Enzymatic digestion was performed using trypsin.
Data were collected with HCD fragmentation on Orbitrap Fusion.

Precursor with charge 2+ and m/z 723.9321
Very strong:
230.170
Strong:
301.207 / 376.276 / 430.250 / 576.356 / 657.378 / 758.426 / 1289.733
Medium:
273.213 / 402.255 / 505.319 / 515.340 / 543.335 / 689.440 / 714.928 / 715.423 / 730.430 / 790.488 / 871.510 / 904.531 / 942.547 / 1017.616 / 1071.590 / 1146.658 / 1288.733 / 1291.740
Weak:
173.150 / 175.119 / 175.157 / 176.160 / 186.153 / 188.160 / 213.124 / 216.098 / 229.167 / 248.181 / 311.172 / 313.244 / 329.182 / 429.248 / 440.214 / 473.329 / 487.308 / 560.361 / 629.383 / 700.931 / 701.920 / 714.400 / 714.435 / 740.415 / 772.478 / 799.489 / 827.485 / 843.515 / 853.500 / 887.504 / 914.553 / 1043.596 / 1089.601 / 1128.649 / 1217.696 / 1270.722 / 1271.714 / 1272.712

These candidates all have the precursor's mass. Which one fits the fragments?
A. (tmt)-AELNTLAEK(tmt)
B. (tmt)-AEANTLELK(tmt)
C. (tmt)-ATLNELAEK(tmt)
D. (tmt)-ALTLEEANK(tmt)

Result: A, (tmt)-AELNTLAEK(tmt). Matched b and y ions: 16 for A, 6 for B, 13 for C and 5 for D.

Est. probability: 99%
Fragment annotation: 216.098 internal NT, 230.170 intact tag, 273.213 a1+, 301.207 b1+, 311.172 internal LNT-H2O, 329.182 internal LNT, 376.276 y1+, 402.255 a2+, 430.250 b2+, 487.308 y2-H2O+, 505.319 y2+, 515.340 a3+, 543.335 b3+, 576.356 y3+, 629.383 a4+, 657.378 b4+, 689.440 y4+, 714.928 p-H2O++, 715.423 p-NH3++, 730.430 a5+, 740.415 b5-H2O+, 758.426 b5+, 772.478 y5-H2O+, 790.488 y5+, 843.515 a6+, 853.500 b6-H2O+, 871.510 b6+, 887.504 y6-NH3+, 904.531 y6+, 914.553 a7+, 942.547 b7+, 1017.616 y7+, 1043.596 a8+, 1071.590 b8+, 1128.649 y8-H2O+, 1146.658 y8+